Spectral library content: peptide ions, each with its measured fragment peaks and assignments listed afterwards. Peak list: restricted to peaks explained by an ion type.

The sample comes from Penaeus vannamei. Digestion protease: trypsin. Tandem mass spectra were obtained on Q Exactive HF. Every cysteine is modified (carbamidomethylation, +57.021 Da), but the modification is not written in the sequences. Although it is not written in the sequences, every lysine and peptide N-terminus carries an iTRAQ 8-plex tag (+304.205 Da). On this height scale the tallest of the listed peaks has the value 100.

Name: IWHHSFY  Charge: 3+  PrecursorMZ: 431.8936
110.072:100% (imm H), 136.076:85% (imm Y), 159.092:60% (imm W), 182.081:47% (y1), 305.210:28% (whole tag)
390.299:9% (a1), 418.295:58% (b1), 439.750:11% (b4^2), 461.205:10% (WHH internal), 474.260:22% (b5-H2O^2)
483.266:20% (b5^2), 553.239:7% (y4), 604.375:18% (b2), 713.438:12% (a3), 741.435:34% (b3)
Confidence in the match: confident, 98%

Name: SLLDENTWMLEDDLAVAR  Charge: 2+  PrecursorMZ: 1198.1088
159.092:10% (imm W), 175.119:43% (y1), 229.129:7% (y2-NH3), 246.156:18% (y2), 345.224:10% (y3)
392.240:74% (b1), 416.262:15% (y4), 477.331:22% (a2), 487.315:24% (b2-H2O), 505.325:56% (b2)
529.346:100% (y5), 590.416:14% (a3), 618.410:40% (b3), 644.374:67% (y6), 733.436:72% (b4)
759.402:21% (y7), 862.481:18% (b5), 888.445:16% (y8), 976.523:19% (b6), 1001.531:20% (y9)
1059.564:8% (b7-H2O), 1077.571:15% (b7), 1132.567:23% (y10), 1189.113:14% (precursor-H2O^2), 1263.648:10% (b8)
1318.648:20% (y11), 1394.702:10% (b9), 1419.700:13% (y12), 1533.739:11% (y13), 1534.742:12% (y13 isotope)
1644.758:6% (y14-H2O), 1662.780:25% (y14), 1777.818:20% (y15), 1890.912:13% (y16), 2003.992:9% (y17)
Confidence in the match: confident, 99%

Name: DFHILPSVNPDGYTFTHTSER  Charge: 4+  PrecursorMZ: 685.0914
110.071:93% (imm H), 136.076:26% (imm Y), 157.097:13% (PS-CO internal), 167.081:13% (PS-H2O internal), 175.119:20% (y1)
185.091:21% (PS internal), 213.086:9% (PD internal), 266.149:12% (PSV-H2O internal), 284.160:8% (PSV internal), 352.683:100% (b3^2)
398.203:21% (PSVN internal), 409.225:35% (b4^2), 420.233:36% (b1), 465.768:11% (b5^2), 492.239:14% (y4)
539.311:8% (a2), 567.301:52% (b2), 629.304:15% (y5), 676.366:12% (a3), 704.359:39% (b3)
705.819:13% (y12^2), 730.349:14% (y6), 817.438:12% (b4), 877.411:12% (y7), 930.539:12% (b5)
978.469:15% (y8), 1198.544:16% (y10), 1410.631:18% (y12)
Confidence in the match: confident, 99%